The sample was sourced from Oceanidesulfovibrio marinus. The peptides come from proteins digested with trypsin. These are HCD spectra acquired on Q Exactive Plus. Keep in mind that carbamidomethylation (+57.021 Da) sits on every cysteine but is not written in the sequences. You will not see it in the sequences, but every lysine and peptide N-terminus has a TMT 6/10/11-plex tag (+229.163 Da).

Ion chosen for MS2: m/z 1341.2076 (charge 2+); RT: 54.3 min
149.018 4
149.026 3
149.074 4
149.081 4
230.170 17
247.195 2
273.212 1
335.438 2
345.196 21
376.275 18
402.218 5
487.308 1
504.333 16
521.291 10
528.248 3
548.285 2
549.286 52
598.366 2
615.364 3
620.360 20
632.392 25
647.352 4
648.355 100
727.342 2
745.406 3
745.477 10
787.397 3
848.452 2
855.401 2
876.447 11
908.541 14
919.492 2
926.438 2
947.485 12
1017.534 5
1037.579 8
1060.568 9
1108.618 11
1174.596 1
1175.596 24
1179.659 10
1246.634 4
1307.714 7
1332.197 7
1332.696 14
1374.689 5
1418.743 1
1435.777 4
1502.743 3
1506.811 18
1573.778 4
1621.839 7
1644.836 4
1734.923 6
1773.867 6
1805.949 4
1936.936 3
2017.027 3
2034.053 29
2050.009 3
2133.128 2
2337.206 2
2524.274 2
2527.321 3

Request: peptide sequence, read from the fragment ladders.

The neutral mass of the precursor (m/z 1341.2076, 2+) is 2680.401 Da.

The y ladder begins at 19.018 (water plus a proton) and is read from the C-terminus:
y1 376.275: +357.257 = K(+229.16)
y2 504.333: +128.058 = Q
y3 632.392: +128.059 = Q
y4 745.477: +113.085 = L/I
y5 908.541: +163.064 = Y
y6 1037.579: +129.038 = E
y7 1108.618: +71.039 = A
y8 1179.659: +71.041 = A
y9 1307.714: +128.055 = Q
y10 1435.777: +128.063 = Q
y11 1506.811: +71.034 = A
y12 1621.839: +115.028 = D
y13 1734.923: +113.084 = L/I
y14 1805.949: +71.026 = A
y16 2034.053: +228.104 = a gap (could be D + L/I, or E + V, or M + P, or N + N, in either order)
y17 2133.128: +99.075 = V
y19 2337.206: +204.078 = a gap (could be F + G, in either order)
Taking the last y ion from MH+ leaves 344.20 = D with the terminal +229.16

Starting from a proton (1.007), the b series reads from the N-terminus:
b1 345.196: +344.189 = D with the terminal +229.16
b2 402.218: +57.022 = G
b3 549.286: +147.068 = F
b4 648.355: +99.069 = V
b5 745.406: +97.051 = P
b6 876.447: +131.041 = M
b7 947.485: +71.038 = A
b8 1060.568: +113.083 = L/I
b9 1175.596: +115.028 = D
b10 1246.634: +71.038 = A
b11 1374.689: +128.055 = Q
b12 1502.743: +128.054 = Q
b13 1573.778: +71.035 = A
b15 1773.867: +200.089 = a gap (could be A + E, in either order)
b16 1936.936: +163.069 = Y
b17 2050.009: +113.073 = L/I
From the end of the b ladder to the whole peptide (MH+, less water): 613.39 = an unresolved gap

The matching peptide is DGFVPMALDAQQAAEYIQQK; 2680.394 Da is its calculated mass. Telling L from I takes more than these masses.

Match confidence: high, 99%
Peak labels:
- tag ion, 230.170
- b1, 345.196
- y1, 376.275
- b2, 402.218
- y2-NH3, 487.308
- y2, 504.333
- a3, 521.291
- internal PMALD, 528.248
- b3, 549.286
- y3-NH3, 615.364
- a4, 620.360
- y3, 632.392
- b4, 648.355
- b5, 745.406
- y4, 745.477
- a6, 848.452
- b6, 876.447
- y5, 908.541
- a7, 919.492
- b7, 947.485
- y16++, 1017.534
- y6, 1037.579
- b8, 1060.568
- y7, 1108.618
- b9, 1175.596
- y8, 1179.659
- b10, 1246.634
- y9, 1307.714
- parent-H2O++, 1332.197
- parent-NH3++, 1332.696
- b11, 1374.689
- y10-NH3, 1418.743
- y10, 1435.777
- b12, 1502.743
- y11, 1506.811
- b13, 1573.778
- y12, 1621.839
- b14, 1644.836
- y13, 1734.923
- b15, 1773.867
- y14, 1805.949
- b16, 1936.936
- y16-NH3, 2017.027
- y16, 2034.053
- b17, 2050.009
- y17, 2133.128
- y19, 2337.206